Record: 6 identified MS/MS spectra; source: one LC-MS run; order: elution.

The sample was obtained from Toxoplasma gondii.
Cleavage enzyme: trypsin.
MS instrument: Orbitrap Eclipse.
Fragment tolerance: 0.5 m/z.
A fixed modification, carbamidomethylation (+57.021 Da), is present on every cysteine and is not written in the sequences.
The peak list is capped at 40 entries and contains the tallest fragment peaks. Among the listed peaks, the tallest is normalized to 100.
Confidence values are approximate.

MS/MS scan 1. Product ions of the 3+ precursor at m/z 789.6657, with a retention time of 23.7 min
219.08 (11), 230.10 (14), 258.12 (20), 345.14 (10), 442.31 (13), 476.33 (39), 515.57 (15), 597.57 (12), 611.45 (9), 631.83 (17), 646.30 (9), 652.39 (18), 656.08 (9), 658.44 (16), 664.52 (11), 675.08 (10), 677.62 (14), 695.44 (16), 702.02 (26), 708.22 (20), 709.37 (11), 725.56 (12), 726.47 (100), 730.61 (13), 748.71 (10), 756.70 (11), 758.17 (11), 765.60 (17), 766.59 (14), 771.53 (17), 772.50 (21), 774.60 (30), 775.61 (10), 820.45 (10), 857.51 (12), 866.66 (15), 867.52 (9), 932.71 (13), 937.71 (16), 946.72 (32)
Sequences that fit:
1) NREEEKADSQSDASPSCPCSL, probability 90%
Fragment assignments:
m/z 476.33: y4
m/z 946.72: b17++
m/z 774.60: b14++
m/z 765.60: b14-H2O++
m/z 937.71: b17-H2O++
m/z 695.44: b12++
m/z 658.44: b5
m/z 866.66: b16++
m/z 857.51: b7
m/z 219.08: y2
m/z 820.45: y7

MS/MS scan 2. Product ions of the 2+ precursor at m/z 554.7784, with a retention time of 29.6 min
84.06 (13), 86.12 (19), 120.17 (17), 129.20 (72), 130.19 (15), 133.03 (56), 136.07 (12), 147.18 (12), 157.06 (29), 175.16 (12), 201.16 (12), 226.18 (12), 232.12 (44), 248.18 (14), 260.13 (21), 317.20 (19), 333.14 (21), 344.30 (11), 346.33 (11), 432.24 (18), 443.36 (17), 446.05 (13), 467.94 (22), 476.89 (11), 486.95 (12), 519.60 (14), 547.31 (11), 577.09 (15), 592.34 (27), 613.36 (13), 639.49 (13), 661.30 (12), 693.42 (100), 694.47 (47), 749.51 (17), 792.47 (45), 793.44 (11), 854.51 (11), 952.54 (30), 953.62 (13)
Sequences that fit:
1) GVCVTCAITK, probability 99%
Fragment assignments:
m/z 693.42: y6
m/z 129.20: a2
m/z 694.47: y6 isotope
m/z 792.47: y7
m/z 952.54: y8
m/z 157.06: b2
m/z 592.34: y5
m/z 467.94: y8-H2O++
m/z 317.20: b3
m/z 86.12: immonium L/I
m/z 432.24: y4
m/z 248.18: y2
m/z 953.62: y8 isotope
m/z 147.18: y1
m/z 793.44: y7 isotope
m/z 476.89: y8++
m/z 344.30: y3-NH3

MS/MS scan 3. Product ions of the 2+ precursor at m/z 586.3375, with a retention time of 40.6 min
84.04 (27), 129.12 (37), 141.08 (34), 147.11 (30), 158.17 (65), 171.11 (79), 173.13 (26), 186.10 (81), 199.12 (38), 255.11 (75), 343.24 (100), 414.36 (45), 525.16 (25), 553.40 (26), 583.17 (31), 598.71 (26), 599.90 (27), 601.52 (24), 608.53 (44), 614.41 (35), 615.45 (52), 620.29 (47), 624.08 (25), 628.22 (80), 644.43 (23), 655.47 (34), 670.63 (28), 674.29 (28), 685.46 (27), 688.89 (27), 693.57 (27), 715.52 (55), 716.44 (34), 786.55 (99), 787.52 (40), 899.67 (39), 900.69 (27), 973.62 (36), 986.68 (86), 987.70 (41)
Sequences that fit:
1) NASLATSIAPVK, probability 99%
Fragment assignments:
m/z 343.24: y3
m/z 786.55: y8
m/z 986.68: y10
m/z 186.10: b2
m/z 255.11: b3-H2O
m/z 158.17: a2
m/z 715.52: y7
m/z 414.36: y4
m/z 987.70: y10 isotope
m/z 787.52: y8 isotope
m/z 899.67: y9
m/z 129.12: y1-H2O
m/z 614.41: y6
m/z 147.11: y1
m/z 900.69: y9 isotope

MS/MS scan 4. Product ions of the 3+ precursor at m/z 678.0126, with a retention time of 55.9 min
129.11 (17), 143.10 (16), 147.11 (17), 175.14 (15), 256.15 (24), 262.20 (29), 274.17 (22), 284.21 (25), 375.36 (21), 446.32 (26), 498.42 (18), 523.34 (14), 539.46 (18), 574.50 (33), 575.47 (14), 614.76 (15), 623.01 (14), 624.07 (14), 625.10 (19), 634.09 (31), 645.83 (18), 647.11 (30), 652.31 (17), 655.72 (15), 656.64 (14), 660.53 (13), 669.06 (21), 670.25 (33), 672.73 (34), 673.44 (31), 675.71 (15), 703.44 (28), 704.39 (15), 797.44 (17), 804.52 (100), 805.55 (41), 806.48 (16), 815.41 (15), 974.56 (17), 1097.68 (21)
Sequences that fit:
1) TATIATEPADSGITEQAISR, probability 99%
Fragment assignments:
m/z 804.52: y7
m/z 805.55: y7 isotope
m/z 574.50: y5
m/z 262.20: y2
m/z 703.44: y6
m/z 446.32: y4
m/z 256.15: b3-H2O
m/z 274.17: b3
m/z 375.36: y3
m/z 974.56: y9
m/z 704.39: y6 isotope
m/z 175.14: y1
m/z 614.76: b13++
m/z 575.47: y5 isotope

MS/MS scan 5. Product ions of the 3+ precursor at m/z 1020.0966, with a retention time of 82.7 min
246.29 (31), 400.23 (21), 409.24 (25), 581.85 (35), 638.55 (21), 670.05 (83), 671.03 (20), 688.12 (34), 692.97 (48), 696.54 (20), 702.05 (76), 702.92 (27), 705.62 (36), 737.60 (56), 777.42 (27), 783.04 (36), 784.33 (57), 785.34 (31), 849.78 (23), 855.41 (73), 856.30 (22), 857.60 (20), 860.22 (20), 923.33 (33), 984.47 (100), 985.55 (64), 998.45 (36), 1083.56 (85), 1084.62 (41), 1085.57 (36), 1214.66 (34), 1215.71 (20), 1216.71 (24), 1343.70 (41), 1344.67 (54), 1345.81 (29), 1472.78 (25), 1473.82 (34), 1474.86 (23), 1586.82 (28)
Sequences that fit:
1) EGGRPAADEDM(ox)QEALEEMVEADEMYAR, probability 99%
Fragment assignments:
m/z 984.47: y8
m/z 1083.56: y9
m/z 702.05: b13++
m/z 855.41: y7
m/z 985.55: y8 isotope
m/z 784.33: y6
m/z 737.60: b14++
m/z 692.97: b13-H2O++
m/z 1084.62: y9 isotope
m/z 1343.70: y11
m/z 998.45: b10
m/z 1473.82: b14
m/z 1214.66: y10
m/z 923.33: b17++
m/z 785.34: y6 isotope
m/z 246.29: y2
m/z 1586.82: b15
m/z 409.24: y3
m/z 1472.78: y12
m/z 849.78: b16-H2O++ or b16-NH3++
m/z 1474.86: b14 isotope
m/z 856.30: y7 isotope
m/z 400.23: b4
m/z 1215.71: y10 isotope

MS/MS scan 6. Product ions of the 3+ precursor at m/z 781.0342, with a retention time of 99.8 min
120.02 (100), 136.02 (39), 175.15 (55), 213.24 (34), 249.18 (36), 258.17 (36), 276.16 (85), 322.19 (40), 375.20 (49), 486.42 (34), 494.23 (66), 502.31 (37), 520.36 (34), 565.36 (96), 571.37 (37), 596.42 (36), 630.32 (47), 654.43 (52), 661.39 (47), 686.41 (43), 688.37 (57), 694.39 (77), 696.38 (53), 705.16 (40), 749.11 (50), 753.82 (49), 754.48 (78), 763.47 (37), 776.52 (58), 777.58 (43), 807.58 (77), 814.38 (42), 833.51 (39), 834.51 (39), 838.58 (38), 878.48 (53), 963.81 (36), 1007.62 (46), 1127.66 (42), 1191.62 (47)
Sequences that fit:
1) FQVPLTFMADPSEALEAGDM(ox)R, probability 99%
Fragment assignments:
m/z 120.02: immonium F
m/z 565.36: y5
m/z 276.16: b2
m/z 807.58: y7
m/z 694.39: y6
m/z 494.23: y4
m/z 175.15: y1
m/z 878.48: y8
m/z 375.20: b3
m/z 1191.62: y11
m/z 1007.62: y9
m/z 686.41: b6
m/z 322.19: y2
m/z 833.51: b7
m/z 596.42: y11++
m/z 258.17: b2-H2O